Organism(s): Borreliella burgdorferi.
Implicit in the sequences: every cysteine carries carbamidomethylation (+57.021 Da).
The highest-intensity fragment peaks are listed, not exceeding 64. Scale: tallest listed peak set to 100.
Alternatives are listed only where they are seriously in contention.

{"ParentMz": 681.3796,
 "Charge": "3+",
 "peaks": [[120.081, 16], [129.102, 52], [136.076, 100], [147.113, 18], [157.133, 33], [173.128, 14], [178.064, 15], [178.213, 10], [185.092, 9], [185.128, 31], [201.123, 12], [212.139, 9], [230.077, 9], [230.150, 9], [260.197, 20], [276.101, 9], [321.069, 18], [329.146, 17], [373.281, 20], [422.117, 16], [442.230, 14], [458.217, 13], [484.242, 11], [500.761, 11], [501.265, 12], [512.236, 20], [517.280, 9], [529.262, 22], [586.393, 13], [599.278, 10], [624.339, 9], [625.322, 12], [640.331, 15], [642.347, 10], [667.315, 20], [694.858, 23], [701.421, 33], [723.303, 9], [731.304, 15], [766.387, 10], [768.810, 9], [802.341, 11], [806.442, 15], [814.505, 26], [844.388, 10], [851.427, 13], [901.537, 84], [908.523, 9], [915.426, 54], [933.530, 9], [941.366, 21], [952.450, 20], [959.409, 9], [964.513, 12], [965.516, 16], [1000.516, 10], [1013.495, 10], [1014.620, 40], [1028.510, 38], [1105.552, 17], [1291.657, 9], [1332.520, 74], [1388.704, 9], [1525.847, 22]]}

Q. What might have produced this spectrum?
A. IAGM(+15.99)KPGDEIISIDNVILK
Reliability: 99%

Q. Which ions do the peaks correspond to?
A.
ion	m/z
y8	901.537
b9	915.426
y1-H2O	129.102
y9	1014.620
b10	1028.510
y6	701.421
a2	157.133
b2	185.128
y7	814.505
y14	1525.847
y3	373.281
internal PGDEI	512.236
y2	260.197
y1	147.113
internal DNV	329.146
internal IDNV	442.230
b9-CH4SO	851.427
b9(2+)	458.217
y5	586.393
internal PGDEII	625.322
b10-CH4SO	964.513
a10	1000.516
b5	517.280
internal AGM(+15.99)	276.101

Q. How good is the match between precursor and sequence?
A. Using the theoretical m/z of 681.3783, one obtains an error of +2.0 ppm.